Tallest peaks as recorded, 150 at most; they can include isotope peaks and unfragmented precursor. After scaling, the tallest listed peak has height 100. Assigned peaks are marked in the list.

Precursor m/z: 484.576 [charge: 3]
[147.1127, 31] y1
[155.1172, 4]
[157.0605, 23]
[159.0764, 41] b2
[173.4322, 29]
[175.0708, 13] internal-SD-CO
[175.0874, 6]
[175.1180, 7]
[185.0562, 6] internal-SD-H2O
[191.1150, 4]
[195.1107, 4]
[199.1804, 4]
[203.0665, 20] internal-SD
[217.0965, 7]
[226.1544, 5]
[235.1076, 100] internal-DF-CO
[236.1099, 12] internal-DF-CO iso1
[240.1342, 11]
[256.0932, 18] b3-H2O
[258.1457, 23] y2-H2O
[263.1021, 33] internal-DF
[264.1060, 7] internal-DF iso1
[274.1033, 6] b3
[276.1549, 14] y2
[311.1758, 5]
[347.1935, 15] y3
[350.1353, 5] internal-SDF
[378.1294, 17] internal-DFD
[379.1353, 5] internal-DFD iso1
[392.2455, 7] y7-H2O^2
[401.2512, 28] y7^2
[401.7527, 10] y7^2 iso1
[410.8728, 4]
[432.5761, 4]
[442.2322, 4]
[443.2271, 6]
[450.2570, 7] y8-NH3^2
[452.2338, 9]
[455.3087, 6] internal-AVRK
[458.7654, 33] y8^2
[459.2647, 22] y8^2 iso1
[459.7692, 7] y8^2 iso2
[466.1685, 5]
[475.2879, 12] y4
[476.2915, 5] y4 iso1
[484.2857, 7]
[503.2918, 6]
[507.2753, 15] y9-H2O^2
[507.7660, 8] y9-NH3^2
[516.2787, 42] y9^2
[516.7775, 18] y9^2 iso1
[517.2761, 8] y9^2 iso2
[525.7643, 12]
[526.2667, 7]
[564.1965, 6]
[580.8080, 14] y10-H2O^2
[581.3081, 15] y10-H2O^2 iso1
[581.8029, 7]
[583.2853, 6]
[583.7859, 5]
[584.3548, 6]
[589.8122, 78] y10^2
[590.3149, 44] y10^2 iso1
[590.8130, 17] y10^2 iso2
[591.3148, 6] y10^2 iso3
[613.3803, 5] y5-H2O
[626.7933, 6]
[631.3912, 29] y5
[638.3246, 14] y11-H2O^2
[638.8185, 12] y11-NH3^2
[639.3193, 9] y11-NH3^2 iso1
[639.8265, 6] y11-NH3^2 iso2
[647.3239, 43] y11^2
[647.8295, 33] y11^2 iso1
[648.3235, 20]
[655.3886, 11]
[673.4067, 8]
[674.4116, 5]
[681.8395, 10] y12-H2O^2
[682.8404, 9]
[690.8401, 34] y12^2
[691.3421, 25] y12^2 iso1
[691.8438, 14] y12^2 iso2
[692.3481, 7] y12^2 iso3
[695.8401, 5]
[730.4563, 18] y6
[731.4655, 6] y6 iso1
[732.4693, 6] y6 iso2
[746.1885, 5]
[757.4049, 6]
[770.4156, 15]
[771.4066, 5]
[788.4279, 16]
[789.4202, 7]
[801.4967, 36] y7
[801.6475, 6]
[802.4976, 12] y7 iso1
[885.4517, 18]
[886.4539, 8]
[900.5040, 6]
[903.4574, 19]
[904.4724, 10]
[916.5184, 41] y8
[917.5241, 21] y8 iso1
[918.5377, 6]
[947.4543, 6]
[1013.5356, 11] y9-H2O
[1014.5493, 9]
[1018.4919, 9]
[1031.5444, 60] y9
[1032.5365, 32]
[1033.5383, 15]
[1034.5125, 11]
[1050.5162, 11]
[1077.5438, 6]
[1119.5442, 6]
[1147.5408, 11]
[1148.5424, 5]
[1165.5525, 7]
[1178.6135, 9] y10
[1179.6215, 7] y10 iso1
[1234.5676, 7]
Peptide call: ASDFDDAVRKAEK
Chance of being right: 99%
Modified residues: none
Chemical formula: C61H98N18O23
Share of listed intensity explained: 70%
Protein: Aldehyde-alcohol dehydrogenase (adhE1, Q184F6)
Position in protein: 349-361
Species: Clostridioides difficile
Neutral mass: 1450.706 Da

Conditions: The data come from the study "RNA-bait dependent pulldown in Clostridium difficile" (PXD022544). Sample organism: Clostridioides difficile 630. The proteins were cleaved with trypsin. The fragmentation method was HCD, and the measurements were made on Orbitrap Fusion.